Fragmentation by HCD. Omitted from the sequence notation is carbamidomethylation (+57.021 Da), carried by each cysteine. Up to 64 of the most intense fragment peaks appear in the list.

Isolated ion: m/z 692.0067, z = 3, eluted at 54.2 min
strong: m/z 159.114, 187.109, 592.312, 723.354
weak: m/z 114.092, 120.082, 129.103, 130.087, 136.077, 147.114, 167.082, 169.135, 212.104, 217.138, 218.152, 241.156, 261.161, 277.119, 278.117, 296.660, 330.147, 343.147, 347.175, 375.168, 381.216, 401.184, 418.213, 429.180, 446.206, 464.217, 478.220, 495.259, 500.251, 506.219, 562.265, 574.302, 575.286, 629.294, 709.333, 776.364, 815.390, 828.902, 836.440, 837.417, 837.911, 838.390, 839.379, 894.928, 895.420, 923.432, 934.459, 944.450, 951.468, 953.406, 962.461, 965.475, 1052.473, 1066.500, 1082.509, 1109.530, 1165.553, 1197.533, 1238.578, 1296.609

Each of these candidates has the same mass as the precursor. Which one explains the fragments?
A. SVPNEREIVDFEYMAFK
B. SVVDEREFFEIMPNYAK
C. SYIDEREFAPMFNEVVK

(B)

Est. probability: 0.99
Fragment annotation: immonium F (120.08) | y1-H2O (129.10) | y1-NH3 (130.09) | immonium Y (136.08) | y1 (147.11) | a2 (159.11) | b2 (187.11) | int PN (212.10) | y2 (218.15) | int EF (277.12) | int NY (278.12) | y5++ (296.66) | int MPN (343.15) | int PNY (375.17) | y3 (381.22) | int PNYA (446.21) | y4 (495.26) | int VDER (500.25) | int EREF (562.27) | y5-NH3 (575.29) | y5 (592.31) | y6 (723.35) | b7 (815.39) | y13-NH3++ (828.90) | y7 (836.44) | y13++ (837.42) | b14-H2O++ (838.39) | y14++ (894.93) | y15++ (944.45) | b8 (962.46) | y8 (965.48) | b9 (1109.53) | b10 (1238.58)